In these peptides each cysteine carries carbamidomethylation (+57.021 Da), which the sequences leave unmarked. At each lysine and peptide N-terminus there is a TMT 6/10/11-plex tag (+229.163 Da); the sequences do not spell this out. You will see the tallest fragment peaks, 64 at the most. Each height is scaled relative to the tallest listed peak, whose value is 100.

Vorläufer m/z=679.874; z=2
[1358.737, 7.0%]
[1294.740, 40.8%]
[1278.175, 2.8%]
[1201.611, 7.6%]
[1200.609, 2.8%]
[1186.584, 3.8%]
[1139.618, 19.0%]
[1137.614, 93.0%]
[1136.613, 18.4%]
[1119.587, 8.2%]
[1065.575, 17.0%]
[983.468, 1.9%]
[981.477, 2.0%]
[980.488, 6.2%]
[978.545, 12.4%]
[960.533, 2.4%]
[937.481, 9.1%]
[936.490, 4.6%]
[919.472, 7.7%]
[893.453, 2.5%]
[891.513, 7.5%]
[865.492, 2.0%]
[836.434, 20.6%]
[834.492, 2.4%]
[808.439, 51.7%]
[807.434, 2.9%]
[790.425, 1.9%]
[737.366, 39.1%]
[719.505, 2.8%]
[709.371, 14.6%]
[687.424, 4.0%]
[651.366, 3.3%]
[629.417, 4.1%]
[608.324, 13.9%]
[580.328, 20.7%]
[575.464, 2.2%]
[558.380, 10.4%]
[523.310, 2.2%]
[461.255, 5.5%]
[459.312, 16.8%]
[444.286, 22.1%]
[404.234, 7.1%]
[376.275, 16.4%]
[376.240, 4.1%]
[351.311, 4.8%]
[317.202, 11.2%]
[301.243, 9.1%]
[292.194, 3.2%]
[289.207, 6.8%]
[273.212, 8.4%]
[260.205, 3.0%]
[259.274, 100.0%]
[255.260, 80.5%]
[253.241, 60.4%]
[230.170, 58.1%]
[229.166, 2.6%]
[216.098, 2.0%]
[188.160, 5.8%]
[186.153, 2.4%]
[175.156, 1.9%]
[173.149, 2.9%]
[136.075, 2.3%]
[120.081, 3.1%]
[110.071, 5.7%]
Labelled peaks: 376.275 is y1 +K, 523.310 is y2 +M(ox), 317.202 is b1 +S, 404.234 is b2 +S, 461.255 is b3 +G, 608.324 is b4 +F, 737.366 is b5 +E, 836.434 is b6 +V, 983.468 is b7 +M(ox), 459.312 is y2-CH4SO, 558.380 is y3-CH4SO, 687.424 is y4-CH4SO, 834.492 is y5-CH4SO, 891.513 is y6-CH4SO, 978.545 is y7-CH4SO, 919.472 is b7-CH4SO, 289.207 is a1, 376.240 is a2, 580.328 is a4, 709.371 is a5, 808.439 is a6, 1358.737 is prec, 120.081 is imm. F, 230.170 is tag ion
Peptide call: SSGFEVM(ox)K
Posterior probability: 90%
Modifications: oxidation on M7
Elemental formula: C54[13C]8H101N11[15N]2O18S
Calculated monoisotopic mass: 1357.7317 Da
Explained intensity: 37%
Backbone bonds with an ion: 7 of 7
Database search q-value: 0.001
Species: Mytilus galloprovincialis
Observed mass: 1357.733 Da
Stretches of unproven order: none

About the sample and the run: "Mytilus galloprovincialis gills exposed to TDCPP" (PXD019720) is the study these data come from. Species sampled: Mytilus galloprovincialis. Recorded for this sample: run type: fraction series; material: gills; mixed conditions: control, solvent control (acetone) and TDCPP 10 µg/L at 7 and 28 days; extract: high pH reversed-phase peptide fraction; fraction: fraction 5. Proteolysis was carried out with trypsin. Acquisition was done on LTQ Orbitrap Elite.